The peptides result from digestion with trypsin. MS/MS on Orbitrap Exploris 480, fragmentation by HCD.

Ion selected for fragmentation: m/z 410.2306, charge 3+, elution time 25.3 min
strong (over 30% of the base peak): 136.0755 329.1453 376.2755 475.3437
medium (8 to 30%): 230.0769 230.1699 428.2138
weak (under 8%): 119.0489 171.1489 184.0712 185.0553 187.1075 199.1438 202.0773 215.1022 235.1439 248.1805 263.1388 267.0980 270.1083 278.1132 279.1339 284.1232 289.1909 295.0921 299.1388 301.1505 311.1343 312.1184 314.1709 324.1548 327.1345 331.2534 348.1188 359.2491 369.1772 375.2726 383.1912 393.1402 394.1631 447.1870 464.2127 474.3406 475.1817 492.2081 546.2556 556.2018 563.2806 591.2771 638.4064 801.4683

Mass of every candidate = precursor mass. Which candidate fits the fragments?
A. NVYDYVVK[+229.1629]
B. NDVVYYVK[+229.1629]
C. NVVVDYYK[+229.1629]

B; NDVVYYVK[+229.1629]. Matched b and y ions per candidate: 3 for A, 8 for B and 1 for C.

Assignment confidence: 99%
Ions assigned:
376.2755  y(1)
475.3437  y(2)
638.4064  y(3)
801.4683  y(4)
230.0769  b(2)
329.1453  b(3)
428.2138  b(4)
591.2771  b(5)
359.2491  y(1)-NH3
311.1343  b(3)-H2O
312.1184  b(3)-NH3
301.1505  a(3)
563.2806  a(5)
171.1489  internal-VV-CO
187.1075  internal-DV-CO
199.1438  internal-VV
215.1022  internal-DV
235.1439  internal-VY-CO
263.1388  internal-VY
299.1388  internal-YY-CO
314.1709  internal-DVV
327.1345  internal-YY
136.0755  imm Y
230.1699  intact tag